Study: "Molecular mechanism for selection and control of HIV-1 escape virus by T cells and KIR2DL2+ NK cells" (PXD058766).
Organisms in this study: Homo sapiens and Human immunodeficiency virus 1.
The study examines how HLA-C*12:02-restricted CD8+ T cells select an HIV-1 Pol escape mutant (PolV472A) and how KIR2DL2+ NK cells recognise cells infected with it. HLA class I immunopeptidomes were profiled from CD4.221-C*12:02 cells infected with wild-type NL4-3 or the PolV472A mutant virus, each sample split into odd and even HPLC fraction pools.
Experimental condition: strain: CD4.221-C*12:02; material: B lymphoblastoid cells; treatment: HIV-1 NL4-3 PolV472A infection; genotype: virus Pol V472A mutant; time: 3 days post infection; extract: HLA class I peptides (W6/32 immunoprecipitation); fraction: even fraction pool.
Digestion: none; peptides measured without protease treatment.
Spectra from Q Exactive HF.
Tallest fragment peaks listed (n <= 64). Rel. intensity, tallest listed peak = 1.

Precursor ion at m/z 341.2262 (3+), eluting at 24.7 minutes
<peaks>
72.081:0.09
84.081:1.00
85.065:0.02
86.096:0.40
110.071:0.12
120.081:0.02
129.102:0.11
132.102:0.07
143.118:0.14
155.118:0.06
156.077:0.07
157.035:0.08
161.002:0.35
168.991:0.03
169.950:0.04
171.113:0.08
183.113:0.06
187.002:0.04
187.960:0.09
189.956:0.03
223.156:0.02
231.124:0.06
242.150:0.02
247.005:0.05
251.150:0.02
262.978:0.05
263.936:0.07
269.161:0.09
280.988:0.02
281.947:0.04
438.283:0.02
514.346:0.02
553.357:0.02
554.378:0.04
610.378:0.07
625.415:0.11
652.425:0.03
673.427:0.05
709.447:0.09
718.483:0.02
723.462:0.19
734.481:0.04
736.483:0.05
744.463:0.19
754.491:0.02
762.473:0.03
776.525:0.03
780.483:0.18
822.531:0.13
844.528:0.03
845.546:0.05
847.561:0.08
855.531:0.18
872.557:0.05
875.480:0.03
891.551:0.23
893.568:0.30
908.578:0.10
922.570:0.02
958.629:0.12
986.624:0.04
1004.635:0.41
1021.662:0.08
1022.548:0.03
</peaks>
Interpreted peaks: 132.102 is y1, 269.161 is y2, 553.357 is y4, 652.425 is y5, 723.462 is y6, 822.531 is y7, 893.568 is y8, 625.415 is b6, 251.150 is y2-H2O, 183.113 is b2-NH3, 736.483 is b7-NH3, 872.557 is b8-H2O, 1021.662 is precursor, 242.150 is internal-AVA, 72.081 is imm. V, 84.081 is imm. K-NH3, 86.096 is imm. L/I, 110.071 is imm. H
Peptide candidates:
1. KAVAVRKHL (99%)
Mods: none
Formula: C46H84N16O10
Theoretical neutral mass: 1020.6556 Da
Error: +1.1 ppm
Bond coverage: 8 of 8
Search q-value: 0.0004
Protein match: Small ribosomal subunit protein uS15 (RPS13, P62277)
Neutral mass: 1020.657 Da
Order not fixed by the main ion series: none